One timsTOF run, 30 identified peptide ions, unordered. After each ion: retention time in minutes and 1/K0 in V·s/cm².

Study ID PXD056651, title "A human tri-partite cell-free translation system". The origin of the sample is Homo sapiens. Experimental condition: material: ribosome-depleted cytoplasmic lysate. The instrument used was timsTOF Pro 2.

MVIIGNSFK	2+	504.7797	62.1	0.818
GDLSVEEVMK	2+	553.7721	56.3	0.871
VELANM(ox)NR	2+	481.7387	16.9	0.818
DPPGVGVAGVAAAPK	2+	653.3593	54.2	1.030
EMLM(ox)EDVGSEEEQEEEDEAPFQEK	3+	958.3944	68.4	1.006
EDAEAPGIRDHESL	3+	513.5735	36.4	0.832
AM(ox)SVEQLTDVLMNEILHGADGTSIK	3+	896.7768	104.9	1.094
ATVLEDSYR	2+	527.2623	34.3	0.854
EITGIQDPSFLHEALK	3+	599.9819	77.2	0.872
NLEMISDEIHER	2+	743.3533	55.0	1.017
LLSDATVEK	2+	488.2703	30.8	0.806
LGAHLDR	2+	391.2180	14.4	0.778
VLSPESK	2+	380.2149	14.3	0.747
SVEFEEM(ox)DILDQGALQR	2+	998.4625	78.6	1.146
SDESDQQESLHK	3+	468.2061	9.7	0.740
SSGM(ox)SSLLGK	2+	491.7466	24.3	0.819
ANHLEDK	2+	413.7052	5.6	0.754
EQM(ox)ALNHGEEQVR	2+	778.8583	15.5	1.000
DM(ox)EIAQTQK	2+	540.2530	13.5	0.841
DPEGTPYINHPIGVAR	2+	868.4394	52.9	1.056
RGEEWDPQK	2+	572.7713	17.7	0.877
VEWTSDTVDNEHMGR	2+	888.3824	41.9	1.102
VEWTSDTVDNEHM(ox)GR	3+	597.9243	32.2	0.869
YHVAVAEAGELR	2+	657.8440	40.8	0.966
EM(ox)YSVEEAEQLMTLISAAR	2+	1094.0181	104.6	1.227
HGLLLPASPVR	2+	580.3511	56.1	0.899
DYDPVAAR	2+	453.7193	29.3	0.809
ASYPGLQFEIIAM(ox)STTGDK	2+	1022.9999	90.7	1.177
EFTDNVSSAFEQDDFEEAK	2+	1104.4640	75.3	1.199
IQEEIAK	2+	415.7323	20.3	0.801